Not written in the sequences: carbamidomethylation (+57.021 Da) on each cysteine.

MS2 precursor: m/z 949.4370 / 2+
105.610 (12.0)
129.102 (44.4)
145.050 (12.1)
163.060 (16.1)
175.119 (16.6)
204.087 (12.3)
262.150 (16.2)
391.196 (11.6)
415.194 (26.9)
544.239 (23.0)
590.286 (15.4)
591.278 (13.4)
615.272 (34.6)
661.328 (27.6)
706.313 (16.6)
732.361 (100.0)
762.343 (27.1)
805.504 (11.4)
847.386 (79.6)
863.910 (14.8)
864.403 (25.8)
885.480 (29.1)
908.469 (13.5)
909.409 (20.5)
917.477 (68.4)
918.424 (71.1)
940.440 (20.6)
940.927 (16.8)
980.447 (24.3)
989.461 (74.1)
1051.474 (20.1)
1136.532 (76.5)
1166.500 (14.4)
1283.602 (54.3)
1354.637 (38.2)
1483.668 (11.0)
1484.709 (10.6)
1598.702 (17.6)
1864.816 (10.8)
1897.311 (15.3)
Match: GNKDEAFFAAN(deam)AAAQESR, probability 0.99
Precursor error: -0.4 ppm | Explained intensity: 73% | Bonds covered: 15 of 17 | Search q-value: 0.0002 | Neutral mass: 1896.859 Da
Fragment ions:
175.12	y1
262.15	y2
391.20	y3
415.19	b4
544.24	b5
590.29	y5
615.27	b6
661.33	y6
732.36	y7
762.34	b7
847.39	y8
863.91	y16(2+)
909.41	b8
918.42	y9
940.44	prec-18(2+)
940.93	prec-17(2+)
980.45	b9
989.46	y10
1051.47	b10
1136.53	y11
1166.50	b11
1283.60	y12
1354.64	y13
1483.67	y14
1598.70	y15

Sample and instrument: The sample comes from Marchantia polymorpha. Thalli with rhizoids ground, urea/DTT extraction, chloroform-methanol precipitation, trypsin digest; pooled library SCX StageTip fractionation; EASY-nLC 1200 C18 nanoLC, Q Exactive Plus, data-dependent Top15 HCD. Sample details: run type: fraction series; material: thallus with rhizoids; pooled conditions: Tak-1, Tak-2, Mpfer-1, Mpmri-1; extract: strong cation exchange fractionation; fraction: SCX fraction 7. Enzymatic digestion was performed using trypsin. Setup: Q Exactive Plus, HCD.